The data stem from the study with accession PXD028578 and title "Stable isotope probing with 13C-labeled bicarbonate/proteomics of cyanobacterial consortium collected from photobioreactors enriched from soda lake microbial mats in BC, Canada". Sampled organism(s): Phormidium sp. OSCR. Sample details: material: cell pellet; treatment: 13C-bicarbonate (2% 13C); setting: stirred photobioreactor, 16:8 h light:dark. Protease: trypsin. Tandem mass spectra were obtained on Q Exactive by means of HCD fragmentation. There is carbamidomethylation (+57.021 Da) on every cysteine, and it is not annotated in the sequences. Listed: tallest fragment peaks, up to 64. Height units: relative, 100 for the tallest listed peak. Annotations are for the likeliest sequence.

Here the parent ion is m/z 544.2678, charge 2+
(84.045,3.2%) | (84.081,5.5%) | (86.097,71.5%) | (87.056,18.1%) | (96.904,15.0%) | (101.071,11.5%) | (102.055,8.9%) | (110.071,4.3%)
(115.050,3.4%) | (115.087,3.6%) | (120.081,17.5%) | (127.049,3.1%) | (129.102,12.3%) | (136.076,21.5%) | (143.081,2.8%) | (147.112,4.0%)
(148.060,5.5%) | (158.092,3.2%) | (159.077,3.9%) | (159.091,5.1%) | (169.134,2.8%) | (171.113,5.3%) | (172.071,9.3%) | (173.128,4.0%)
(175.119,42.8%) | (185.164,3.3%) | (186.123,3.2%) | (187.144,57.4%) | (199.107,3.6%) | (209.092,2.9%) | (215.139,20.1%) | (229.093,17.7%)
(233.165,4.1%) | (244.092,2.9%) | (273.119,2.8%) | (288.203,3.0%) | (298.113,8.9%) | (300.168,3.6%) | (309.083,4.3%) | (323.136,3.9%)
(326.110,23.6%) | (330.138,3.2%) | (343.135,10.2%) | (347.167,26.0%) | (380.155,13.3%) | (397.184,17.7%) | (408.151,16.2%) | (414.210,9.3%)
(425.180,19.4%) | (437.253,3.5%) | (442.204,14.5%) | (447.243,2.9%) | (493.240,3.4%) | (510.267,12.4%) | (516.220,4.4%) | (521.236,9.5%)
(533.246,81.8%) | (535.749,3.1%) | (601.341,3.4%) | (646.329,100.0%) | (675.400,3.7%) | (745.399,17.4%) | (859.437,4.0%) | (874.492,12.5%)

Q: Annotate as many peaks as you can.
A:
y1 +R: 175.119
y3 +GD: 347.167
y4 +W: 533.246
y5 +I: 646.329
y6 +V: 745.399
y7 +N: 859.437
b2 +GG: 115.050
b3 +N: 229.093
b4 +N: 343.135
b5 +V: 442.204
y1-NH3: 158.092
y2-NH3: 273.119
y3-NH3: 330.138
y4-NH3: 516.220
b4-NH3: 326.110
b5-NH3: 425.180
a2: 87.056
a5: 414.210
precursor-NH3²⁺: 535.749
int GN: 172.071
int IW: 300.168
immonium L/I: 86.097
immonium W: 159.091

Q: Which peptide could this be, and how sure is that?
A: GGNNVIWGDR (99%)

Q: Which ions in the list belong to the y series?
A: y1, y3, y4, y5, y6 and y7.

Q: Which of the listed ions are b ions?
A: b2, b3, b4 and b5.

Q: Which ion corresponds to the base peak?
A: m/z 646.329 is y5: the last 5 residues (IWGDR), charge 1+.